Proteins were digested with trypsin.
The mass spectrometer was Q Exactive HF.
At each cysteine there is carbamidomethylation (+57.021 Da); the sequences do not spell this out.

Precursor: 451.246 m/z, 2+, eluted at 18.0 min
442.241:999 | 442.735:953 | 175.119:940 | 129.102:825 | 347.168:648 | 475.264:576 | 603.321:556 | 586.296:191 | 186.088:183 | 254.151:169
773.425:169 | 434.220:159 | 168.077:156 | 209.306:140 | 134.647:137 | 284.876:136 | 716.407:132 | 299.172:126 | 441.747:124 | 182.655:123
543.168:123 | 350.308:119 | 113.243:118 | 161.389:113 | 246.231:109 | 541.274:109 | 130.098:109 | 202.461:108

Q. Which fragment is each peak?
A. 175.119 y1+, 347.168 y3+, 475.264 y4+, 603.321 y5+, 716.407 y6+, 773.425 y7+, 186.088 b2+, 299.172 b3+, 586.296 y5-NH3+, 168.077 b2-H2O+, 442.241 p-H2O++, 442.735 p-NH3++

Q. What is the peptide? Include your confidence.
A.
  QGIQKGDR (prob. 99%)

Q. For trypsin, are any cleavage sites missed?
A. Count: 1. Location: after K5.

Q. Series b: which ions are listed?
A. b2 and b3.

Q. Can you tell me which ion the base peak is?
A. The m/z 442.241 peak is p-H2O++, meaning the whole peptide after loss of water.